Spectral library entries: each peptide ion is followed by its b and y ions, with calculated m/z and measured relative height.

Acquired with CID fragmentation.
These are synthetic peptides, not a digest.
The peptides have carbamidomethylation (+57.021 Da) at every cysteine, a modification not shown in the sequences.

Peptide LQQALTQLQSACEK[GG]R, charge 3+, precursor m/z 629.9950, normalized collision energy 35
m/z = 242.15; rel = 27; id = b2
m/z = 353.67; rel = 3; id = y4(2+)
m/z = 370.21; rel = 8; id = b3
m/z = 389.19; rel = 2; id = y5(2+)
m/z = 417.26; rel = 7; id = y2
m/z = 432.70; rel = 5; id = y6(2+)
m/z = 441.25; rel = 7; id = b4
m/z = 496.73; rel = 3; id = y7(2+)
m/z = 546.30; rel = 4; id = y3
m/z = 553.27; rel = 6; id = y8(2+)
m/z = 554.33; rel = 14; id = b5
m/z = 617.30; rel = 4; id = y9(2+)
m/z = 655.38; rel = 4; id = b6
m/z = 667.83; rel = 27; id = y10(2+)
m/z = 706.33; rel = 11; id = y4
m/z = 724.37; rel = 36; id = y11(2+)
m/z = 759.89; rel = 72; id = y12(2+)
m/z = 777.37; rel = 7; id = y5
m/z = 783.44; rel = 5; id = b7
m/z = 823.92; rel = 100; id = y13(2+)
m/z = 857.43; rel = 1; id = b14(2+)
m/z = 864.40; rel = 15; id = y6
m/z = 887.95; rel = 4; id = y14(2+)
m/z = 896.52; rel = 2; id = b8
m/z = 992.46; rel = 5; id = y7
m/z = 1024.58; rel = 1; id = b9
m/z = 1105.54; rel = 2; id = y8

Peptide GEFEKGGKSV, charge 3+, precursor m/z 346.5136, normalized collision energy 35
m/z = 187.07; rel = 14; id = b2
m/z = 288.18; rel = 2; id = y6(2+)
m/z = 352.70; rel = 2; id = y7(2+)
m/z = 417.21; rel = 2; id = b8(2+)
m/z = 426.23; rel = 100; id = y8(2+)
m/z = 447.26; rel = 2; id = y5

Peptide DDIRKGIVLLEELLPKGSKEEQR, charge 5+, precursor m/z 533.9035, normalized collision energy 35
m/z = 175.12; rel = 8; id = y1
m/z = 229.13; rel = 5; id = b6(3+)
m/z = 231.06; rel = 5; id = b2
m/z = 259.47; rel = 3; id = y6(3+)
m/z = 303.18; rel = 33; id = y2
m/z = 344.15; rel = 5; id = b3
m/z = 353.52; rel = 77; id = y9(3+)
m/z = 391.22; rel = 21; id = y10(3+)
m/z = 399.73; rel = 13; id = b7(2+)
m/z = 417.21; rel = 23; id = y7(2+)
m/z = 418.25; rel = 3; id = b11(3+)
m/z = 428.91; rel = 82; id = y11(3+)
m/z = 432.22; rel = 15; id = y3
m/z = 449.26; rel = 18; id = b8(2+)
m/z = 461.26; rel = 5; id = b12(3+)
m/z = 471.93; rel = 18; id = y12(3+)
m/z = 481.26; rel = 44; id = y8(2+)
m/z = 498.96; rel = 10; id = b13(3+)
m/z = 500.25; rel = 15; id = b4
m/z = 505.80; rel = 26; id = b9(2+)
m/z = 514.94; rel = 51; id = y13(3+)
m/z = 552.64; rel = 74; id = y14(3+)
m/z = 561.26; rel = 23; id = y4
m/z = 562.35; rel = 23; id = b10(2+)
m/z = 569.00; rel = 8; id = b15(3+)
m/z = 586.33; rel = 51; id = y10(2+)
m/z = 590.33; rel = 79; id = y15(3+)
m/z = 611.70; rel = 8; id = b16(3+)
m/z = 623.35; rel = 46; id = y16(3+)
m/z = 626.87; rel = 18; id = b11(2+)
m/z = 628.34; rel = 26; id = b5
m/z = 630.71; rel = 10; id = b17(3+)
m/z = 642.87; rel = 38; id = y11(2+)
m/z = 659.72; rel = 8; id = b18(3+)
m/z = 661.05; rel = 5; id = y17(3+)
m/z = 680.06; rel = 5; id = y18(3+)
m/z = 685.36; rel = 13; id = b6
m/z = 689.36; rel = 8; id = y5
m/z = 691.39; rel = 100; id = b12(2+)
m/z = 702.42; rel = 8; id = b19(3+)
m/z = 707.39; rel = 62; id = y12(2+)
m/z = 747.93; rel = 59; id = b13(2+)
m/z = 771.91; rel = 69; id = y13(2+)
m/z = 776.39; rel = 5; id = y6
m/z = 798.45; rel = 15; id = b7
m/z = 804.47; rel = 5; id = b14(2+)
m/z = 828.45; rel = 38; id = y14(2+)
m/z = 833.41; rel = 46; id = y7
m/z = 884.99; rel = 8; id = y15(2+)
m/z = 897.52; rel = 8; id = b8
m/z = 1010.60; rel = 3; id = b9
m/z = 1058.56; rel = 3; id = y9

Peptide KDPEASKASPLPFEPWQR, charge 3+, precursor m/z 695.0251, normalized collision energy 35
m/z = 244.13; rel = 7; id = b2
m/z = 245.13; rel = 3; id = y3(2+)
m/z = 414.22; rel = 1; id = b8(2+)
m/z = 457.73; rel = 4; id = b9(2+)
m/z = 470.22; rel = 2; id = b4
m/z = 480.24; rel = 21; id = y7(2+)
m/z = 489.26; rel = 2; id = y3
m/z = 541.26; rel = 3; id = b5
m/z = 562.80; rel = 14; id = b11(2+)
m/z = 585.31; rel = 5; id = y9(2+)
m/z = 586.31; rel = 24; id = y4
m/z = 611.33; rel = 3; id = b12(2+)
m/z = 628.29; rel = 5; id = b6
m/z = 664.34; rel = 3; id = y11(2+)
m/z = 684.86; rel = 1; id = b13(2+)
m/z = 715.35; rel = 7; id = y5
m/z = 749.38; rel = 6; id = b14(2+)
m/z = 756.39; rel = 2; id = b7
m/z = 771.91; rel = 2; id = y13(2+)
m/z = 807.43; rel = 8; id = y14(2+)
m/z = 827.43; rel = 3; id = b8
m/z = 862.42; rel = 6; id = y6
m/z = 871.95; rel = 1; id = y15(2+)
m/z = 890.95; rel = 2; id = b16(2+)
m/z = 914.46; rel = 6; id = b9
m/z = 920.47; rel = 100; id = y16(2+)
m/z = 954.98; rel = 1; id = b17(2+)
m/z = 959.47; rel = 42; id = y7
m/z = 977.99; rel = 32; id = y17(2+)
m/z = 1072.56; rel = 2; id = y8
m/z = 1124.59; rel = 10; id = b11
m/z = 1169.61; rel = 3; id = y9
m/z = 1256.64; rel = 2; id = y10
m/z = 1327.68; rel = 1; id = y11

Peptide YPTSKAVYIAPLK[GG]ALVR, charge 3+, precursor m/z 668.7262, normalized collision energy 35
m/z = 229.66; rel = 1; id = y4(2+)
m/z = 261.12; rel = 3; id = b2
m/z = 274.19; rel = 4; id = y2
m/z = 289.15; rel = 1; id = b5(2+)
m/z = 350.73; rel = 1; id = y5(2+)
m/z = 362.17; rel = 1; id = b3
m/z = 374.21; rel = 1; id = b7(2+)
m/z = 387.27; rel = 5; id = y3
m/z = 407.27; rel = 3; id = y6(2+)
m/z = 455.80; rel = 100; id = y7(2+)
m/z = 458.31; rel = 12; id = y4
m/z = 491.31; rel = 29; id = y8(2+)
m/z = 512.28; rel = 6; id = b9(2+)
m/z = 547.86; rel = 12; id = y9(2+)
m/z = 577.30; rel = 5; id = b5
m/z = 596.32; rel = 8; id = b11(2+)
m/z = 629.39; rel = 3; id = y10(2+)
m/z = 648.34; rel = 11; id = b6
m/z = 652.87; rel = 5; id = b12(2+)
m/z = 678.92; rel = 2; id = y11(2+)
m/z = 700.45; rel = 16; id = y5
m/z = 714.44; rel = 4; id = y12(2+)
m/z = 747.40; rel = 5; id = b7
m/z = 773.94; rel = 7; id = b13(2+)
m/z = 778.49; rel = 4; id = y13(2+)
m/z = 809.45; rel = 9; id = b14(2+)
m/z = 813.53; rel = 6; id = y6
m/z = 822.00; rel = 5; id = y14(2+)
m/z = 866.00; rel = 6; id = b15(2+)
m/z = 872.53; rel = 17; id = y15(2+)
m/z = 910.58; rel = 66; id = y7
m/z = 915.53; rel = 10; id = b16(2+)
m/z = 921.05; rel = 5; id = y16(2+)
m/z = 981.62; rel = 18; id = y8
m/z = 1023.55; rel = 11; id = b9
m/z = 1094.59; rel = 28; id = b10

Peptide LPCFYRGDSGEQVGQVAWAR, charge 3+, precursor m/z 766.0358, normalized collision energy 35
m/z = 246.16; rel = 3; id = y2
m/z = 365.70; rel = 1; id = y6(2+)
m/z = 371.17; rel = 4; id = b3
m/z = 419.21; rel = 1; id = b6(2+)
m/z = 432.24; rel = 18; id = y3
m/z = 443.75; rel = 2; id = y8(2+)
m/z = 503.27; rel = 41; id = y4
m/z = 505.23; rel = 7; id = b8(2+)
m/z = 507.78; rel = 4; id = y9(2+)
m/z = 518.24; rel = 4; id = b4
m/z = 548.75; rel = 3; id = b9(2+)
m/z = 572.30; rel = 7; id = y10(2+)
m/z = 577.26; rel = 2; id = b10(2+)
m/z = 600.81; rel = 10; id = y11(2+)
m/z = 602.34; rel = 26; id = y5
m/z = 641.78; rel = 11; id = b11(2+)
m/z = 644.33; rel = 9; id = y12(2+)
m/z = 681.31; rel = 6; id = b5
m/z = 701.84; rel = 8; id = y13(2+)
m/z = 705.81; rel = 32; id = b12(2+)
m/z = 730.40; rel = 29; id = y6
m/z = 755.34; rel = 33; id = b13(2+)
m/z = 783.85; rel = 12; id = b14(2+)
m/z = 787.42; rel = 100; id = y7
m/z = 837.41; rel = 4; id = b6
m/z = 847.88; rel = 23; id = b15(2+)
m/z = 886.49; rel = 27; id = y8
m/z = 889.93; rel = 9; id = y16(2+)
m/z = 894.43; rel = 3; id = b7
m/z = 897.42; rel = 28; id = b16(2+)
m/z = 932.94; rel = 16; id = b17(2+)
m/z = 963.47; rel = 18; id = y17(2+)
m/z = 1009.46; rel = 5; id = b8
m/z = 1014.55; rel = 13; id = y9
m/z = 1025.98; rel = 18; id = b18(2+)
m/z = 1043.48; rel = 58; id = y18(2+)
m/z = 1061.49; rel = 8; id = b19(2+)
m/z = 1092.01; rel = 3; id = y19(2+)
m/z = 1096.49; rel = 5; id = b9
m/z = 1153.51; rel = 4; id = b10
m/z = 1200.61; rel = 5; id = y11
m/z = 1282.55; rel = 7; id = b11
m/z = 1287.64; rel = 3; id = y12
m/z = 1410.61; rel = 5; id = b12

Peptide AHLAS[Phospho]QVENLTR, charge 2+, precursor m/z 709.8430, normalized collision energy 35
m/z = 209.10; rel = 38; id = b2
m/z = 276.17; rel = 19; id = y2
m/z = 322.19; rel = 100; id = b3
m/z = 344.64; rel = 2; id = b6(2+)
m/z = 389.25; rel = 29; id = y3
m/z = 393.22; rel = 36; id = b4
m/z = 394.18; rel = 6; id = b7(2+)
m/z = 430.24; rel = 2; id = y7(2+)
m/z = 503.29; rel = 69; id = y4
m/z = 549.25; rel = 2; id = y9(2+)
m/z = 560.22; rel = 5; id = b5
m/z = 605.79; rel = 3; id = y10(2+)
m/z = 622.79; rel = 13; id = b11(2+)
m/z = 632.34; rel = 81; id = y5
m/z = 674.32; rel = 22; id = y11(2+)
m/z = 688.28; rel = 18; id = b6
m/z = 731.40; rel = 32; id = y6
m/z = 787.35; rel = 38; id = b7
m/z = 859.46; rel = 23; id = y7
m/z = 916.39; rel = 26; id = b8
m/z = 1026.46; rel = 43; id = y8
m/z = 1030.44; rel = 19; id = b9
m/z = 1097.50; rel = 40; id = y9
m/z = 1143.52; rel = 21; id = b10
m/z = 1210.58; rel = 56; id = y10
m/z = 1244.57; rel = 9; id = b11

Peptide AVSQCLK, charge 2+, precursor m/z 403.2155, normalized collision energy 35
m/z = 147.11; rel = 1; id = y1
m/z = 171.11; rel = 21; id = b2
m/z = 258.14; rel = 1; id = b3
m/z = 318.16; rel = 6; id = y5(2+)
m/z = 367.70; rel = 3; id = y6(2+)
m/z = 386.20; rel = 2; id = b4
m/z = 420.23; rel = 2; id = y3
m/z = 548.29; rel = 3; id = y4
m/z = 635.32; rel = 100; id = y5
m/z = 659.32; rel = 3; id = b6

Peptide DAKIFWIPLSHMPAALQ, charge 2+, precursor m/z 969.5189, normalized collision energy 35
m/z = 315.17; rel = 2; id = b3
m/z = 402.23; rel = 1; id = y4
m/z = 427.71; rel = 1; id = y8(2+)
m/z = 428.25; rel = 10; id = b4
m/z = 499.29; rel = 9; id = y5
m/z = 532.78; rel = 1; id = y10(2+)
m/z = 575.32; rel = 10; id = b5
m/z = 630.33; rel = 5; id = y6
m/z = 654.86; rel = 2; id = b11(2+)
m/z = 682.36; rel = 3; id = y12(2+)
m/z = 720.38; rel = 3; id = b12(2+)
m/z = 755.90; rel = 1; id = y13(2+)
m/z = 761.40; rel = 19; id = b6
m/z = 767.39; rel = 6; id = y7
m/z = 768.91; rel = 3; id = b13(2+)
m/z = 804.42; rel = 9; id = b14(2+)
m/z = 812.44; rel = 5; id = y14(2+)
m/z = 839.94; rel = 45; id = b15(2+)
m/z = 854.42; rel = 9; id = y8
m/z = 874.48; rel = 69; id = b7
m/z = 876.49; rel = 9; id = y15(2+)
m/z = 896.48; rel = 67; id = b16(2+)
m/z = 912.01; rel = 17; id = y16(2+)
m/z = 1064.56; rel = 100; id = y10
m/z = 1084.62; rel = 4; id = b9
m/z = 1171.65; rel = 3; id = b10
m/z = 1177.64; rel = 20; id = y11
m/z = 1308.71; rel = 6; id = b11
m/z = 1363.72; rel = 14; id = y12
m/z = 1439.75; rel = 16; id = b12
m/z = 1510.79; rel = 14; id = y13
m/z = 1607.84; rel = 2; id = b14
m/z = 1623.87; rel = 4; id = y14
m/z = 1678.88; rel = 1; id = b15

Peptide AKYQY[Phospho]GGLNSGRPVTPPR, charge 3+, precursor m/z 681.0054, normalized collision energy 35
m/z = 200.14; rel = 2; id = b2
m/z = 363.20; rel = 4; id = b3
m/z = 369.22; rel = 9; id = y3
m/z = 440.26; rel = 2; id = y8(2+)
m/z = 470.27; rel = 3; id = y4
m/z = 483.78; rel = 4; id = y9(2+)
m/z = 540.80; rel = 6; id = y10(2+)
m/z = 581.75; rel = 1; id = b10(2+)
m/z = 597.34; rel = 4; id = y11(2+)
m/z = 625.85; rel = 6; id = y12(2+)
m/z = 654.36; rel = 31; id = y13(2+)
m/z = 666.39; rel = 16; id = y6
m/z = 734.29; rel = 2; id = b5
m/z = 775.88; rel = 26; id = y14(2+)
m/z = 791.31; rel = 2; id = b6
m/z = 822.49; rel = 6; id = y7
m/z = 839.91; rel = 3; id = y15(2+)
m/z = 885.42; rel = 1; id = b16(2+)
m/z = 921.44; rel = 100; id = y16(2+)

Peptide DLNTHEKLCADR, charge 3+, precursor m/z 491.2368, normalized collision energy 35
m/z = 175.12; rel = 4; id = y1
m/z = 229.12; rel = 7; id = b2
m/z = 317.65; rel = 5; id = y5(2+)
m/z = 343.16; rel = 3; id = b3
m/z = 361.18; rel = 8; id = y3
m/z = 381.70; rel = 6; id = y6(2+)
m/z = 444.21; rel = 3; id = b4
m/z = 446.22; rel = 7; id = y7(2+)
m/z = 476.25; rel = 7; id = b8(2+)
m/z = 514.75; rel = 18; id = y8(2+)
m/z = 521.21; rel = 16; id = y4
m/z = 556.26; rel = 3; id = b9(2+)
m/z = 565.27; rel = 21; id = y9(2+)
m/z = 581.27; rel = 2; id = b5
m/z = 591.78; rel = 1; id = b10(2+)
m/z = 622.30; rel = 100; id = y10(2+)
m/z = 634.30; rel = 7; id = y5
m/z = 649.30; rel = 5; id = b11(2+)
m/z = 678.84; rel = 1; id = y11(2+)
m/z = 710.31; rel = 3; id = b6
m/z = 762.39; rel = 2; id = y6
m/z = 838.41; rel = 3; id = b7
m/z = 891.44; rel = 2; id = y7

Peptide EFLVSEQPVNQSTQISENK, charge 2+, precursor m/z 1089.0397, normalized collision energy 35
m/z = 390.20; rel = 8; id = b3
m/z = 477.23; rel = 27; id = y4
m/z = 489.27; rel = 7; id = b4
m/z = 574.78; rel = 2; id = y10(2+)
m/z = 576.30; rel = 4; id = b5
m/z = 590.31; rel = 9; id = y5
m/z = 672.84; rel = 5; id = y12(2+)
m/z = 705.35; rel = 8; id = b6
m/z = 718.37; rel = 7; id = y6
m/z = 736.87; rel = 4; id = y13(2+)
m/z = 819.42; rel = 10; id = y7
m/z = 833.40; rel = 21; id = b7
m/z = 844.91; rel = 10; id = y15(2+)
m/z = 894.44; rel = 19; id = y16(2+)
m/z = 906.45; rel = 16; id = y8
m/z = 930.46; rel = 3; id = b8
m/z = 950.98; rel = 11; id = y17(2+)
m/z = 1024.52; rel = 2; id = y18(2+)
m/z = 1029.53; rel = 17; id = b9
m/z = 1034.51; rel = 10; id = y9
m/z = 1143.57; rel = 4; id = b10
m/z = 1148.55; rel = 36; id = y10
m/z = 1247.62; rel = 2; id = y11
m/z = 1271.63; rel = 7; id = b11
m/z = 1344.68; rel = 100; id = y12
m/z = 1358.66; rel = 3; id = b12
m/z = 1459.71; rel = 3; id = b13
m/z = 1472.73; rel = 14; id = y13
m/z = 1587.76; rel = 4; id = b14
m/z = 1601.78; rel = 7; id = y14
m/z = 1688.81; rel = 16; id = y15
m/z = 1700.85; rel = 10; id = b15
m/z = 1787.88; rel = 1; id = y16

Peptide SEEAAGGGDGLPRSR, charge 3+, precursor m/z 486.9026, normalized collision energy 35
m/z = 175.12; rel = 1; id = y1
m/z = 217.08; rel = 17; id = b2
m/z = 258.16; rel = 2; id = y4(2+)
m/z = 343.21; rel = 24; id = y6(2+)
m/z = 346.12; rel = 7; id = b3
m/z = 400.72; rel = 3; id = y7(2+)
m/z = 417.16; rel = 8; id = b4
m/z = 418.25; rel = 2; id = y3
m/z = 429.23; rel = 6; id = y8(2+)
m/z = 457.74; rel = 16; id = y9(2+)
m/z = 515.30; rel = 2; id = y4
m/z = 521.77; rel = 28; id = y11(2+)
m/z = 545.22; rel = 2; id = b6
m/z = 557.29; rel = 43; id = y12(2+)
m/z = 621.81; rel = 100; id = y13(2+)
m/z = 685.41; rel = 1; id = y6